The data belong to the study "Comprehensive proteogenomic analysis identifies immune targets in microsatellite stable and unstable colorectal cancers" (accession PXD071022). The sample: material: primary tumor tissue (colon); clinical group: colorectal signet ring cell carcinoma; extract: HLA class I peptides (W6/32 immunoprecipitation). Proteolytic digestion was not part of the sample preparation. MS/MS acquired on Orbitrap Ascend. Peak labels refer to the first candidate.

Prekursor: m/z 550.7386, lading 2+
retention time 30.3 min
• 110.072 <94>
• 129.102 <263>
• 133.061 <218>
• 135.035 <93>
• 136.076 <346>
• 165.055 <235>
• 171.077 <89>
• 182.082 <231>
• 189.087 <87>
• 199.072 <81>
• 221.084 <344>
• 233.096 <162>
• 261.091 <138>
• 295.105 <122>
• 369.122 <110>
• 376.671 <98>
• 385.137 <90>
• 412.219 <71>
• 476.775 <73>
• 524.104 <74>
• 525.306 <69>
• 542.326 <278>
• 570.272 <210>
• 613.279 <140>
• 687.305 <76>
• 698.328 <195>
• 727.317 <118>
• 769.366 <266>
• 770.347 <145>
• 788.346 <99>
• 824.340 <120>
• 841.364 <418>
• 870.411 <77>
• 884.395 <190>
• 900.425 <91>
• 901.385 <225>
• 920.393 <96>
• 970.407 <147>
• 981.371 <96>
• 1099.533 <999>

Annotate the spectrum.
y1 +Y	182.082
y4 +RTM	570.272
y5 +Q	698.328
y6 +A	769.366
y7 +D	884.395
b6	687.305
b7 +T	788.346
y6-NH3++	376.671
b2-H2O	199.072
b4-H2O	385.137
b7-H2O	770.347
b8-H2O	901.385
a2	189.087
immonium Y	136.076

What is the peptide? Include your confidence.
ESDAQRTMY
ID confidence: secure
Runners-up: none in contention